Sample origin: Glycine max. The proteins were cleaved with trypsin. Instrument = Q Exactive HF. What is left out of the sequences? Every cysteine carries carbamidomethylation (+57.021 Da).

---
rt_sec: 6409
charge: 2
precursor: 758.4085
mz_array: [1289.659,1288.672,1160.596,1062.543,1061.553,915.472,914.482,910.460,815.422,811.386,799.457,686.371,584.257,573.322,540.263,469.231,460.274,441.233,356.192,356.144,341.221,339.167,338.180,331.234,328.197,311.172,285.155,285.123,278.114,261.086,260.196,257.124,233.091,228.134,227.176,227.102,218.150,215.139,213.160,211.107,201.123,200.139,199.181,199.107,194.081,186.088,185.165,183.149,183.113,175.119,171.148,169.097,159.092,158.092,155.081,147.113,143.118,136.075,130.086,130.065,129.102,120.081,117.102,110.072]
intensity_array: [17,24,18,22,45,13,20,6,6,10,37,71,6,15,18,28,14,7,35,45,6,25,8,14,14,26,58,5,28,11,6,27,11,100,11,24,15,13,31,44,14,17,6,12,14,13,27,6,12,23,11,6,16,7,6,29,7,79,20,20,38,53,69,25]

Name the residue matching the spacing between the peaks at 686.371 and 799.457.
Subtraction gives 113.086, which matches the residue mass of leucine or isoleucine (L/I) (113.084).

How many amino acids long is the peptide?
The peptide is 14 residues long.

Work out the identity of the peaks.
y1 +K	147.113
y2 +A	218.150
y3 +I	331.234
y4 +E	460.274
y6 +PE	686.371
y7 +L	799.457
y8 +D	914.482
y9 +F	1061.553
y12 +GAV	1288.672
b2 +VQ	228.134
b3 +G	285.155
b4 +A	356.192
y1-H2O	129.102
y1-NH3	130.086
y2-NH3	201.123
b2-NH3	211.107
b4-H2O	338.180
b4-NH3	339.167
b9-NH3	910.460
a2	200.139
a4	328.197
internal-QG-CO	158.092
internal-QG	186.088
internal-PE-CO	199.107
internal-PE	227.102
internal-QGA	257.124
internal-PEE	356.144
internal-LPEE	469.231
internal-PEEIA	540.263
immonium F	120.081

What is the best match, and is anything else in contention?
1) VQGAVFDLPEEIAK [secure, 99%]